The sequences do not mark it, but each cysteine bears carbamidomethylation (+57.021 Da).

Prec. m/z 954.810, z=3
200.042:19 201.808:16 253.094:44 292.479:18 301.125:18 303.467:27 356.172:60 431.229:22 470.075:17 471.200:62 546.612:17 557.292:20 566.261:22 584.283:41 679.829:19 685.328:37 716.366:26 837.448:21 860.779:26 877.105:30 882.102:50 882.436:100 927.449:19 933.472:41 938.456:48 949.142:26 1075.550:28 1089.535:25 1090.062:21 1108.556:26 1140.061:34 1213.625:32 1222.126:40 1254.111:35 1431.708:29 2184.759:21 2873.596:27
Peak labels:
b3	356.172
b4	471.200
y5	566.261
b5	584.283
b6	685.328
y13++	716.366
y23+++	882.102
y23+++ M+1	882.436
precursor-CH4SO+++	933.472
y9	938.456
precursor-NH3+++	949.142
y19++	1089.535
y20++	1140.061
y22-CH4SO++	1222.126
y22++	1254.111
b12	1431.708
Suggested sequence: AFHDLTYQVDQLHDKIGTTLAM[+15.9949]NSK
Match probability: 0.90
Modifications: oxidation on M22; Chemical formula: C125H196N34O41S; Calculated mass: 2861.4018 Da; Matched intensity: 58%; Bond coverage: 8 of 24; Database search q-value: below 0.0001; Taxon: Bacillus atrophaeus; Order not shown by the fragments: A1-F2, Y7-L12, H13-I16, G17-L20, A21-K25

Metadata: Sampled organism(s): Bacillus atrophaeus ATCC 9372. Conditions of this sample: strain: ATCC 9372; material: spores; extract: SDS-PAGE single band, trypsin digest. Digested with trypsin. What were the spectra measured on? Q Exactive HF.